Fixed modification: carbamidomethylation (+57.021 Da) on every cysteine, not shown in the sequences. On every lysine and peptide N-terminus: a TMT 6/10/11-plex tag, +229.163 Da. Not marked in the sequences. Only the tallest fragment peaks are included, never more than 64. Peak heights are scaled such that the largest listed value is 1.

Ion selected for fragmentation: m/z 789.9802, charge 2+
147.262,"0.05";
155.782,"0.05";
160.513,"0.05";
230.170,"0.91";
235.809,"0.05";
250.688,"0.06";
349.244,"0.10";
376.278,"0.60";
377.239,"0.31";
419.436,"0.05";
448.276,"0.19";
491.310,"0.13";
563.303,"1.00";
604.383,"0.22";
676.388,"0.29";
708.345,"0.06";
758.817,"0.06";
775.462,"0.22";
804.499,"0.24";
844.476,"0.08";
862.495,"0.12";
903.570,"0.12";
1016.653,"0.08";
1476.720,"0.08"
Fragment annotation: 376.28: y1 | 491.31: y2 | 604.38: y3 | 804.50: y5 | 903.57: y6 | 1016.65: y7 | 377.24: b1 | 448.28: b2 | 563.30: b3 | 676.39: b4 | 775.46: b5 | 862.50: b6 | 844.48: b6-H2O | 349.24: a1 | 230.17: whole tag
Assignment: FADIVSILDK 99%
Share of listed intensity explained: 90%
Neutral mass: 1577.946 Da

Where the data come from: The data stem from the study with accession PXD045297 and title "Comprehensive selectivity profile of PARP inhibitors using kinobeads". Sample: Homo sapiens. The digestion used trypsin.